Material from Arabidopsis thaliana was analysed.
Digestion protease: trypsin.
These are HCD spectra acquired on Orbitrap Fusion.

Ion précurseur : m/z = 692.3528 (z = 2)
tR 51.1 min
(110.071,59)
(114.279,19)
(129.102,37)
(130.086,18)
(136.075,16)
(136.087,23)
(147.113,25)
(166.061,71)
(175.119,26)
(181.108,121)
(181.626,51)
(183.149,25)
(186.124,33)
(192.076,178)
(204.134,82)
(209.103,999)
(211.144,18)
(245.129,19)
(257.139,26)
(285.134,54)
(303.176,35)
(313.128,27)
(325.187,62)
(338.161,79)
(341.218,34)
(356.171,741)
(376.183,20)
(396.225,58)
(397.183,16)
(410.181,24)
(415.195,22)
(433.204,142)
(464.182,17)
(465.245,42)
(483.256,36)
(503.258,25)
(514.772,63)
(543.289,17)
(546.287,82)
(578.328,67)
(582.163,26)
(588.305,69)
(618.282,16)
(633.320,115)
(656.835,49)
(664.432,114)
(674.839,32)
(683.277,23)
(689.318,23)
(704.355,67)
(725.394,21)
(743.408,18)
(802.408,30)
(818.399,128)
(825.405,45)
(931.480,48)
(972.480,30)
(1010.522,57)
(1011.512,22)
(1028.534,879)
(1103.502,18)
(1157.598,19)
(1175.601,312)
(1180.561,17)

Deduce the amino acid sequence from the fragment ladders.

A neutral mass of 1382.691 Da follows from the precursor at m/z 692.3528 with charge 2+.

The y series goes from the C-terminus, and its starting value is water plus a proton (19.018):
y1 147.113: +128.095 = K
y2 204.134: +57.021 = G
y4 376.183: +172.049 = a gap (could be D + G, in either order)
y5 433.204: +57.021 = G
y6 546.287: +113.083 = L/I
y7 633.320: +87.033 = S
y8 704.355: +71.035 = A
y9 818.399: +114.044 = N
y10 931.480: +113.081 = L/I
y11 1028.534: +97.054 = P
y12 1175.601: +147.067 = F
End of the y ladder to MH+: 208.10 = a gap (could be A + H, in either order)

The b ions, taken from the N-terminus, build up from a proton (1.007):
b2 209.103: +208.096 = a gap (could be A + H, in either order)
b3 356.171: +147.068 = F
b? 1180.561: +824.390 = an unresolved gap
End of the b ladder to MH+ - H2O: 185.13 = a gap (could be G + K, in either order)

Result: <208.096>FPLNASLG<172.049>GK, incomplete where a mass is shown. I and L are not distinguished.

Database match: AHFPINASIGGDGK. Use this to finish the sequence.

- AH: calculated 208.096, observed 208.096
- GD: calculated 172.048, observed 172.049
Peptide mass: 1382.694 Da (calculated).

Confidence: secure
Identified fragments: b2 209.103; y11 1028.534; b3 356.171; y12 1175.601; y5 433.204; y9 818.399; a2 181.108; y7 633.320; y6 546.287; y2 204.134; b3-H2O 338.161; y12(2+) 588.305; y8 704.355; y11(2+) 514.772; internal-PIN 325.187; imm. H 110.071; internal-PINA 396.225; y11-H2O 1010.522; internal-HF 285.134; y13(2+) 656.835; y10 931.480; y1-H2O 129.102; internal-PINAS 483.256; y2-H2O 186.124; internal-HF-CO 257.139; internal-PI-CO 183.149; y1 147.113; y11-NH3 1011.512; y5-H2O 415.195; y4 376.183; y12-H2O 1157.598; internal-FP 245.129; y1-NH3 130.086; internal-PI 211.144; b12 1180.561